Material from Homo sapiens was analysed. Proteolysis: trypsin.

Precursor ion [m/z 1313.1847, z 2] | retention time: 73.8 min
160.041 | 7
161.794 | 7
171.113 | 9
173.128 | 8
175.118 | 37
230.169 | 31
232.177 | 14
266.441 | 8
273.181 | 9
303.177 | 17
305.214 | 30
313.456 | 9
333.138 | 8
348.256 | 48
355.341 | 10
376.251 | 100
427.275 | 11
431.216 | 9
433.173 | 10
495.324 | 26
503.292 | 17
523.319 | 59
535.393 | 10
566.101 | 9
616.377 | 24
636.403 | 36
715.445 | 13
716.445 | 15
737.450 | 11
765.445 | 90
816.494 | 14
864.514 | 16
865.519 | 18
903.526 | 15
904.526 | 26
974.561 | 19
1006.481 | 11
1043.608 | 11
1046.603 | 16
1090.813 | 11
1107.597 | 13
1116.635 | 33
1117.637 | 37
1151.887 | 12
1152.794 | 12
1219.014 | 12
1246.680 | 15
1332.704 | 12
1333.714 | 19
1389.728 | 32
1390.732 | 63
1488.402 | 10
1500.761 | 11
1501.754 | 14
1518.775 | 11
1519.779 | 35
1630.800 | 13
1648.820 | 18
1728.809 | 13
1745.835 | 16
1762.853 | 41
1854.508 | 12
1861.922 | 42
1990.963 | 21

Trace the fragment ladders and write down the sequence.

Precursor m/z 1313.1847, charge 2+, neutral mass 2624.355 Da.

y series read C-terminus first; origin at water plus a proton (19.018):
y1 175.118: +156.100 = R
y? 303.177: +128.059 = a gap (could be Q, or A + G, in either order)
y? 503.292: +200.115 = a gap (could be L/I + S, or T + V, in either order)
y? 616.377: +113.085 = L/I
y? 715.445: +99.068 = V
y? 816.494: +101.049 = T
y? 903.526: +87.032 = S
y? 974.561: +71.035 = A
y? 1116.635: +142.074 = tentatively A + A
y? 1332.704: +216.069 = a gap (could be D + T, or E + S, in either order)
y? 1389.728: +57.024 = G
y? 1518.775: +129.047 = E
Whole peptide (MH+) minus the last y ion: 1106.59 = a gap, not read here

Series: b; read from: N-terminus; start: a proton (1.007):
b1 376.251: +375.244 = A with the terminal +304.21
b2 523.319: +147.068 = F
b3 636.403: +113.084 = L/I
b4 765.445: +129.042 = E
b5 864.514: +99.069 = V
b7 1107.597: +243.083 = a gap (could be D + Q, or E + N, or G + W, in either order)

These steps get as far as [+304.2071]-AFLEV{243.083}EG{216.069}{142.074}ASTVL{200.115}{128.059}R, leaving the gaps open. L stands for leucine or isoleucine, which have the same mass.

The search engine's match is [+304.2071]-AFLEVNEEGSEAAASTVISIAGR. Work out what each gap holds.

243.083 = NE (calculated 243.086)
216.069 = SE (calculated 216.075)
142.074 = AA (calculated 142.074)
200.115 = SI (calculated 200.116)
128.059 = AG (calculated 128.059)
The whole peptide comes to 2624.362 Da, against 2624.355 measured.

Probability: 0.99
Interpreted peaks: 175.12: y1+, 303.18: y3+, 305.21: whole tag, 348.26: a1+, 376.25: b1+, 495.32: a2+, 503.29: y5+, 523.32: b2+, 616.38: y6+, 636.40: b3+, 715.45: y7+, 737.45: a4+, 765.45: b4+, 816.49: y8+, 864.51: b5+, 903.53: y9+, 974.56: y10+, 1107.60: b7+, 1116.64: y12+, 1117.64: y12+ M+1, 1332.70: y14+, 1333.71: y14+ M+1, 1389.73: y15+, 1500.76: y16-H2O+, 1501.75: y16-NH3+, 1518.78: y16+, 1630.80: y17-NH3+